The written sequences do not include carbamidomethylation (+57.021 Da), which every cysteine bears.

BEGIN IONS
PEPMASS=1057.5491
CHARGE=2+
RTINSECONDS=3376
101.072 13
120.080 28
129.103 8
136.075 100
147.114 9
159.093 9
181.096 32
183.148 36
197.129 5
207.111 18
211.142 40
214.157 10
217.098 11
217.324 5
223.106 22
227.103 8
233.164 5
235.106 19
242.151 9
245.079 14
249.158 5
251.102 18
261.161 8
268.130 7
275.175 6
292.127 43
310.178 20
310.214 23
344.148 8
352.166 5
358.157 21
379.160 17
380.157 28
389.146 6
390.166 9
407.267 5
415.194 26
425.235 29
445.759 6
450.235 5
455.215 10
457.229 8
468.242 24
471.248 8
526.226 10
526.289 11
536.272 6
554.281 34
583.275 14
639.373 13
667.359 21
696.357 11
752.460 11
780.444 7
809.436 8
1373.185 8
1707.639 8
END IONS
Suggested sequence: FSYQLPLVDELLLDGTYK (confidence 99%)
PTMs: none | Mass error: -6.9 ppm | Share of listed intensity explained: 48% | Backbone bonds with an ion: 9 of 17 | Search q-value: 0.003 | Observed mass: 2113.084 Da | Residues whose order the peaks leave open: F1-S2, Y3-Q4, L5-D9, E10-L11, G15-T16
Fragment ions: {"immonium Q": 101.072, "immonium F": 120.080, "y1-H2O": 129.103, "immonium Y": 136.075, "y1": 147.114, "a2": 207.111, "b2-H2O": 217.098, "b2": 235.106, "y2": 310.178, "PLV internal": 310.214, "VDE internal": 344.148, "SYQ internal": 379.160, "b3-H2O": 380.157, "y4-H2O": 450.235, "LVDE internal": 457.229, "y4": 468.242, "DELL internal": 471.248, "b4": 526.226, "y9 2+": 526.289, "PLVDE internal": 554.281, "y5": 583.275, "y6": 696.357, "y7": 809.436}

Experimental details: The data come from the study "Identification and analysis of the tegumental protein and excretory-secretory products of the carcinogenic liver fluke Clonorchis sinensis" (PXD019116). Organisms in this study: Rattus norvegicus and Clonorchis sinensis. Sample details: time: adult stage. Peptides were produced with trypsin as the protease. Acquisition was done on LTQ Orbitrap Elite.